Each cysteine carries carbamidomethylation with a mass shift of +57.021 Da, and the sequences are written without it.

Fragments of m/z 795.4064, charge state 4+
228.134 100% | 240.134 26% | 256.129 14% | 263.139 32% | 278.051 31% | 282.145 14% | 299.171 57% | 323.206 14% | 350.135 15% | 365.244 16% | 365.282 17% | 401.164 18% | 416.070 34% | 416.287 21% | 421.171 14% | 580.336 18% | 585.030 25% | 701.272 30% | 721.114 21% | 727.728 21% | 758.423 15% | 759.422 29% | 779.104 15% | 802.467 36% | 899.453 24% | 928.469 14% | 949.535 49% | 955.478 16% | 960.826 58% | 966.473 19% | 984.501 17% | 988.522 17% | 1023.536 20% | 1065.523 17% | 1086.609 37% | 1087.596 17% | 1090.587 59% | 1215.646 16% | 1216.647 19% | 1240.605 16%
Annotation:
m/z 228.134: b2
m/z 256.129: internal APS
m/z 282.145: b3-NH3
m/z 299.171: b3
m/z 323.206: internal PPK
m/z 401.164: internal PSSE
m/z 416.287: y4
m/z 802.467: y8
m/z 899.453: y28+++
m/z 928.469: y29+++
m/z 949.535: y9
m/z 960.826: y30+++
m/z 984.501: y31+++
m/z 1090.587: y22++
Match: NLAPSSEGGGEPPKGSLGSAIDAHFGSLEGLVK
Estimated probability: 0.90
Alternatives: none in contention
PTMs: none
Molecular formula: C138H220N38O48
Calculated monoisotopic mass: 3177.5942 Da
Bond coverage: 8 of 32
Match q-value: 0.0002
Precursor neutral mass: 3177.596 Da
Residues whose order the peaks leave open: N1-L2, S6-E11, P12-H24, G26-E29, G30-K33

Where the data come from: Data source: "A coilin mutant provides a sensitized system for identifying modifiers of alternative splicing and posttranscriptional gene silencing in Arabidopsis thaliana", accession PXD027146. The sample is from Arabidopsis thaliana. The sample: strain: Col-0; material: seedlings; time: 2 weeks old. Digestion of the proteins employed trypsin. Data were collected with HCD fragmentation on Q Exactive.